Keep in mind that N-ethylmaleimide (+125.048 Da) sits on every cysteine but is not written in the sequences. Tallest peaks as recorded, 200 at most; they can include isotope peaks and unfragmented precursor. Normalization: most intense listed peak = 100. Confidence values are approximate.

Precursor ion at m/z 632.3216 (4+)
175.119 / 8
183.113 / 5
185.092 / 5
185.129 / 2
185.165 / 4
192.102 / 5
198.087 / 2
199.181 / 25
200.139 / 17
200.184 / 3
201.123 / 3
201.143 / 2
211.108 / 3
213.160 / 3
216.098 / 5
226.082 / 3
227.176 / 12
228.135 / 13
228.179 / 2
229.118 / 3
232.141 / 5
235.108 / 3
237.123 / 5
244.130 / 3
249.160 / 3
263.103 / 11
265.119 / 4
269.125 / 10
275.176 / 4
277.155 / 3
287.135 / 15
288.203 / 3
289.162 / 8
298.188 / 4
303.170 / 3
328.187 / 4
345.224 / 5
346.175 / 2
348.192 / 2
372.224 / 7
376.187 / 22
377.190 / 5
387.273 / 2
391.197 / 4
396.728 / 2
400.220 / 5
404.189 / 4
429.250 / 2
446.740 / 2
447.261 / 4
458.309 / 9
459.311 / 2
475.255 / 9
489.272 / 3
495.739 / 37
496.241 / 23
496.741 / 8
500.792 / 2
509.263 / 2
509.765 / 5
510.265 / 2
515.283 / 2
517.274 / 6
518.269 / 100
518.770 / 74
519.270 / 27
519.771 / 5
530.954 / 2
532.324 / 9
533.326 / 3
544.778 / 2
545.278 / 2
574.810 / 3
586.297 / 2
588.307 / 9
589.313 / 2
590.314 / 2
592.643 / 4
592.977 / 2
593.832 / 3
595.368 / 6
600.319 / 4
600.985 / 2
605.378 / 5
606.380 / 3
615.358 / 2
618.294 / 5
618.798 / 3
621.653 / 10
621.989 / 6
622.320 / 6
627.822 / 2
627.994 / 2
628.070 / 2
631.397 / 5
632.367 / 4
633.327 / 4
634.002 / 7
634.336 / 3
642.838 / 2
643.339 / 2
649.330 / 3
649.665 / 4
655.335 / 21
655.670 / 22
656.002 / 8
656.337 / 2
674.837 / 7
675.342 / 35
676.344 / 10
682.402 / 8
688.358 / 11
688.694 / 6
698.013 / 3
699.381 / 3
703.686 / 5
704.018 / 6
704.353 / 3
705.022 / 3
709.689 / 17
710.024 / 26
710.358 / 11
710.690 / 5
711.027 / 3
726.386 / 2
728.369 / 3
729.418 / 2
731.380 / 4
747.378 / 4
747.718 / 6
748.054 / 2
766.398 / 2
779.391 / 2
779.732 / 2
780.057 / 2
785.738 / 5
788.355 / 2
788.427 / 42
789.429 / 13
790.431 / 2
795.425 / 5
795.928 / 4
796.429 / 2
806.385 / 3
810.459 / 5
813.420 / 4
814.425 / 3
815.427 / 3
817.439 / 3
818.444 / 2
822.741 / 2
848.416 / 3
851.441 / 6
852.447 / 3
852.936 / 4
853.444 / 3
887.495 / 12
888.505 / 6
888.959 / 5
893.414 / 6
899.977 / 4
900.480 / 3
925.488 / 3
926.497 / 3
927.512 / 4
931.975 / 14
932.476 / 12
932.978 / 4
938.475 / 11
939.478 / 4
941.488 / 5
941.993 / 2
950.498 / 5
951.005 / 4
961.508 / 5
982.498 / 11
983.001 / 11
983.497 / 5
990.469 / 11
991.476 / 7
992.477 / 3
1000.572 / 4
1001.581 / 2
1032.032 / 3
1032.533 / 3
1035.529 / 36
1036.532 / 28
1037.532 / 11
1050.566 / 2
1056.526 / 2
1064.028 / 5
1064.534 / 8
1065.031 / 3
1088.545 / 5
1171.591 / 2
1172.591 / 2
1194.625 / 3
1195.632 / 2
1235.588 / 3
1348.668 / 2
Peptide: ATNLYTSADKIIM(+15.99)YDQSHLLGR
Conf.: near certain, 99%
Competing matches: nothing close
Modified residues: oxidation on M13
Elemental formula: C110H176N30O36S
Explained intensity: 30%
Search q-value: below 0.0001
Protein match: Ctr9, isoform A (Ctr9, Q7K0X3)
Species: Drosophila melanogaster
Fragment ions: 175.12: y1 | 232.14: y2 | 269.13: b3-H2O | 287.14: b3 | 298.19: y5^2+ | 345.22: y3 | 372.22: a4 | 391.20: int(NLY) | 396.73: y7-H2O^2+ | 400.22: b4 | 458.31: y4 | 459.31: y4 isotope | 544.78: y9^2+ | 545.28: y9^2+ isotope | 586.30: y10-CH4SO^2+ | 592.64: y15^3+ | 592.98: y15^3+ isotope | 595.37: y5 | 618.29: y10^2+ | 618.80: y10^2+ isotope | 621.65: y16^3+ | 621.99: y16^3+ isotope | 622.32: y16^3+ 2nd isotope | 627.82: parent-H2O^4+ | 628.07: parent-NH3^4+ | 642.84: y11-CH4SO^2+ | 643.34: y11-CH4SO^2+ isotope | 655.34: y17^3+ | 655.67: y17^3+ isotope | 656.00: y17^3+ 2nd isotope | 656.34: y17^3+ 3rd isotope | 674.84: y11^2+ | 682.40: y6 | 699.38: y12-CH4SO^2+ | 709.69: y18^3+ | 710.02: y18^3+ isotope | 710.36: y18^3+ 2nd isotope | 710.69: y18^3+ 3rd isotope | 731.38: y12^2+ | 747.38: y19^3+ | 747.72: y19^3+ isotope | 748.05: y19^3+ 2nd isotope | 795.43: y13^2+ | 795.93: y13^2+ isotope | 796.43: y13^2+ 2nd isotope | 810.46: y7 | 852.94: y14^2+ | 853.44: y14^2+ isotope | 899.98: y16-CH4SO^2+ | 900.48: y16-CH4SO^2+ isotope | 925.49: y8 | 926.50: y8 isotope | 931.98: y16^2+ | 932.48: y16^2+ isotope | 932.98: y16^2+ 2nd isotope | 950.50: y17-CH4SO^2+ | 951.01: y17-CH4SO^2+ isotope | 982.50: y17^2+ | 983.00: y17^2+ isotope | 983.50: y17^2+ 2nd isotope | 1032.03: y18-CH4SO^2+ | 1032.53: y18-CH4SO^2+ isotope | 1064.03: y18^2+ | 1064.53: y18^2+ isotope | 1065.03: y18^2+ 2nd isotope | 1088.55: y9 | 1171.59: y10-CH4SO | 1172.59: y10-CH4SO isotope | 1235.59: y10 | 1348.67: y11

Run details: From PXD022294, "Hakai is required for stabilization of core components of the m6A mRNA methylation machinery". This one is from Drosophila melanogaster. Sample conditions: strain: S2R+; material: cells; genotype: control knockdown (lacZ dsRNA). Peptides were generated by digestion with trypsin. Acquisition details: instrument Q Exactive Plus, fragmentation HCD.